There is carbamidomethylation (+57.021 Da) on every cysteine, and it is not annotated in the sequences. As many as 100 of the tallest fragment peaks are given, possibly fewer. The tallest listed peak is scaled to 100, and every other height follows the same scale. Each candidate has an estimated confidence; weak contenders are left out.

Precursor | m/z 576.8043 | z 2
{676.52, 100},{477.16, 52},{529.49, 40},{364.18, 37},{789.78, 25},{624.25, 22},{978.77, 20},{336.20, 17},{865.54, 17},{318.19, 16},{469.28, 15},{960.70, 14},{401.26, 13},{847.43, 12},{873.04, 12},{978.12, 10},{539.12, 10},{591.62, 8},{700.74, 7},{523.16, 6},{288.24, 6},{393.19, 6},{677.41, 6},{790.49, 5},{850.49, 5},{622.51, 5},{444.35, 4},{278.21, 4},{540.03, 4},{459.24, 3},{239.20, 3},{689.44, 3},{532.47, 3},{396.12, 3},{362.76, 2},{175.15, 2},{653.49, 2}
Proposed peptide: (+27.99)-DGYLFQLLR
Est. probability: 0.90
Other possibilities: n/a
Modified residues: formylation on the N-terminus
Monoisotopic mass: 1151.5975 Da
Share of listed intensity explained: 74%
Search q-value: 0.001
From protein: Histidine-rich glycoprotein (HRG, P04196)
Residues: 44-52
Taxon: Homo sapiens
Order taken from the database: D1-Y3
Peaks accounted for: y1 (175.15); y2 (288.24); a3 (336.20); b3 (364.18); y3 (401.26); b4-H2O (459.24); b4 or y7 2+ (477.16); y4 (529.49); b5 (624.25); y5 (676.52); y5 isotope (677.41); y6 (789.78); b7-H2O (847.43); b7 (865.54); b8-H2O (960.70); b8 (978.77)

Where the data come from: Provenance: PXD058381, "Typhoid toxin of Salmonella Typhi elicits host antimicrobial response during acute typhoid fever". The sample originates from Homo sapiens. Conditions of this sample: material: blood plasma, immunodepleted of 14 abundant proteins. Protease used: trypsin. Recorded with CID fragmentation (instrument: LTQ Orbitrap Elite). MS2 resolution: low (0.5 m/z tolerance).